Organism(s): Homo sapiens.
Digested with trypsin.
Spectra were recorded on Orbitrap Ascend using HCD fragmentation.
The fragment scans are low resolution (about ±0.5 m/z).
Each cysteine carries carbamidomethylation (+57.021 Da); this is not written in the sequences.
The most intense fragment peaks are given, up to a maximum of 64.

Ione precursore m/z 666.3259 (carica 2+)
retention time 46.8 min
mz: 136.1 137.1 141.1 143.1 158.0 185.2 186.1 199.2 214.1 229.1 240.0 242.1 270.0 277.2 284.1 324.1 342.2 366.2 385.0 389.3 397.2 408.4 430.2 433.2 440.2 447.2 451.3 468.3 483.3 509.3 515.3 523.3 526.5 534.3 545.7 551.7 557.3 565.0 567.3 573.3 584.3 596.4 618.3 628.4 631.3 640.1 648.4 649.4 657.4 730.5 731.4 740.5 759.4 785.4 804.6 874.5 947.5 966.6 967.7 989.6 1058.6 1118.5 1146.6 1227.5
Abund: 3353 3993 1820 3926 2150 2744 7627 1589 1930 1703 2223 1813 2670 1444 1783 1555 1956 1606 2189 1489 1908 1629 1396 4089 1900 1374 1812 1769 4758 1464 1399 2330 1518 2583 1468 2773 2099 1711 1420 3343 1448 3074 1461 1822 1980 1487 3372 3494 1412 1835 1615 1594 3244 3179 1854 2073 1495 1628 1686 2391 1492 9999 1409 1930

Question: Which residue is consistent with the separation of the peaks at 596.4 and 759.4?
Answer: The spacing comes out at 163.0. That corresponds to tyrosine (Y), residue mass 163.1.

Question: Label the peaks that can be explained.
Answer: y1 (185.2) | y4 (483.3) | y5 (596.4) | y6 (759.4) | y7 (874.5) | y8 (989.6) | y9 (1118.5) | b2 (214.1) | b5 (573.3) | b4-H2O (440.2) | a2 (186.1) | a4 (430.2) | precursor-H2O^2 (657.4) | Imm-Y (136.1)

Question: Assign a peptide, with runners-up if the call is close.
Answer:
1) NVEDDYIANLR[Label:13C(6)15N(4)] (confidence 99%)